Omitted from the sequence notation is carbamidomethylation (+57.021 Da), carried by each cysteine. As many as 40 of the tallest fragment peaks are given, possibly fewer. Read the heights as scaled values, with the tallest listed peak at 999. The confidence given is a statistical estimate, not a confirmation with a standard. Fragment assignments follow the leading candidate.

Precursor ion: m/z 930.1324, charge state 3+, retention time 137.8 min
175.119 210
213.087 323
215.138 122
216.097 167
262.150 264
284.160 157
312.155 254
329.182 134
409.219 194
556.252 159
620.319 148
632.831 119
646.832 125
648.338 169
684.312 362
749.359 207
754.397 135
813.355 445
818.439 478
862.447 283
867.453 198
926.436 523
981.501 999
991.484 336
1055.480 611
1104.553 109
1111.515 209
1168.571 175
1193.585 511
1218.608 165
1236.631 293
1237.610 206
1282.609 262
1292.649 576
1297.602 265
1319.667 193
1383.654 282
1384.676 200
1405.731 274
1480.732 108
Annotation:
| m/z | ion |
|---|---|
| 175.119 | y1 +R |
| 262.150 | y2 +S |
| 409.219 | y3 +F |
| 556.252 | y4 +M[Oxidation] |
| 684.312 | y5 +Q |
| 813.355 | y6 +E |
| 926.436 | y7 +L |
| 1055.480 | y8 +E |
| 1168.571 | y9 +L |
| 1282.609 | y10 +N |
| 1383.654 | y11 +T |
| 1237.610 | y21(2+) |
| 648.338 | b6 |
| 818.439 | b8 +GI |
| 981.501 | b9 +Y |
| 1193.585 | b11 +PD |
| 1292.649 | b12 +V |
| 646.832 | b12(2+) |
| 1405.731 | b13 +I |
| 867.453 | b16(2+) +TNL |
| 749.359 | y6-CH4SO |
| 991.484 | y8-CH4SO |
| 1218.608 | y10-CH4SO |
| 213.087 | PD internal |
| 215.138 | IT internal |
| 216.097 | TN internal |
| 312.155 | PDV internal |
| 329.182 | ITN internal |
Possible sequences:
- KGELGYGIYPDVITNLELEQM[Oxidation]FSR	secure
Elemental formula: C125H194N30O40S
Monoisotopic mass: 2787.3789 Da
Precursor mass error: -1.3 ppm
Backbone bonds with an ion: 17 of 23
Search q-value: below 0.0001
Source protein: Heterodisulfide reductase subunit A (hdrA, O66715)
Position in protein: 120-143
Protein's organism: Aquifex aeolicus
Stretches of unproven order: K1-E3, L4-Y6, G7-I8, P10-D11

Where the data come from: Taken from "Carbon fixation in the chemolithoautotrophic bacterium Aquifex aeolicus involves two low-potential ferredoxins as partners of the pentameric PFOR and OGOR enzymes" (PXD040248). Taxonomy: Aquifex aeolicus. Experimental condition: strain: VF5; material: cells; medium: SME mineral medium with thiosulfate under H2/CO2; time: late exponential phase; extract: total protein extract (5% SDS), S-Trap digestion. The protease here was trypsin. The instrument was Q Exactive, and the fragmentation method was HCD.